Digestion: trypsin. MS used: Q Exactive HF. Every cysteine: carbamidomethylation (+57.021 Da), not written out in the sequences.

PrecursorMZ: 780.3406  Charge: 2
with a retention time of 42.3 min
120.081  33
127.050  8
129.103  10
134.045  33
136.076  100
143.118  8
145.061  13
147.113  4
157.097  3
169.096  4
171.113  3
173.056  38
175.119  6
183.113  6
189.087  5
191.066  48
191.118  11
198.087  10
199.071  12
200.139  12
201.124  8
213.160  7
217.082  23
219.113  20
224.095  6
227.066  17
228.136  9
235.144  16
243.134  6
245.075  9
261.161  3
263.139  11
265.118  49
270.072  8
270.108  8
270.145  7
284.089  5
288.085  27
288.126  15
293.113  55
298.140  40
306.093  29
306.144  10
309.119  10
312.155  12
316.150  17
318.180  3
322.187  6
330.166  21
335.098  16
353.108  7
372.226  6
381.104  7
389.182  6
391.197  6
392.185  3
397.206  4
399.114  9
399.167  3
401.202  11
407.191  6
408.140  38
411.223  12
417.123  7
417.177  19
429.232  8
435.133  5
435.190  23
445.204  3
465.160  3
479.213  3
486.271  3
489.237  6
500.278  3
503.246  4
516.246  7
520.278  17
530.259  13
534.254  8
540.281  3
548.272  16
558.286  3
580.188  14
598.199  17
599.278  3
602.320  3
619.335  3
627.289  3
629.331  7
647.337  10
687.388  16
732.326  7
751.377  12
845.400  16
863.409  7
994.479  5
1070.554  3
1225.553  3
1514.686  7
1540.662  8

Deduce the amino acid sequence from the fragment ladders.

The precursor's neutral mass is 1558.667 Da, given m/z 780.3406 and charge 2+.

y series from the C-terminal end, starting value H2O + H+ (19.018):
y1 134.045: +115.027 = D
y2 191.066: +57.021 = G
y3 306.093: +115.027 = D
y4 435.133: +129.040 = E
y5 598.199: +163.066 = Y
What is left from the last y ion to MH+: 961.47 = unidentified residues

Start at 1.007 (a proton) and follow the b series from the N-terminus:
b2 219.113: +218.106 = possibly A + F
b3 306.144: +87.031 = S
b4 435.190: +129.046 = E
b5 548.272: +113.082 = L/I
b6 647.337: +99.065 = V
b8 863.409: +216.072 = possibly D + T, or E + S

Between the cleavages of b 863.409 and y 598.199, by the precursor mass: 99.07 = V

Combined: {218.106}SELV{216.072}VYEDGD. These steps give only the mass of each gap. L = Leu or Ile.

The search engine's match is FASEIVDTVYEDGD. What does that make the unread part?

- FA: calculated 218.106, observed 218.106
- DT: calculated 216.075, observed 216.072
Peptide mass: 1558.667 Da (calculated).

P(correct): 99%
Matched peaks: y1 at 134.045 | y2 at 191.066 | y3 at 306.093 | y4 at 435.133 | y5 at 598.199 | b2 at 219.113 | b3 at 306.144 | b4 at 435.190 | b5 at 548.272 | b6 at 647.337 | b8 at 863.409 | y2-18 at 173.056 | y3-18 at 288.085 | y4-18 at 417.123 | y5-18 at 580.188 | b4-18 at 417.177 | b5-18 at 530.259 | b6-18 at 629.331 | b8-18 at 845.400 | a2 at 191.118 | a4 at 407.191 | a5 at 520.278 | internal TV-18 at 183.113 | internal SE-28 at 189.087 | internal SE-18 at 199.071 | internal TV at 201.124 | internal IV at 213.160 | internal SE at 217.082 | internal ED-18 at 227.066 | internal VY-28 at 235.144 | internal EI at 243.134 | internal ED at 245.075 | internal VY at 263.139 | internal YE-28 at 265.118 | internal YE at 293.113 | internal VDT-18 at 298.140 | internal SEI-18 at 312.155 | internal VDT at 316.150 | internal SEI at 330.166 | internal VYE at 392.185 | internal ASEI at 401.202 | internal YED at 408.140 | internal SEIV at 429.232 | internal YEDG at 465.160 | internal DTVY at 479.213 | immonium F at 120.081 | immonium Y at 136.076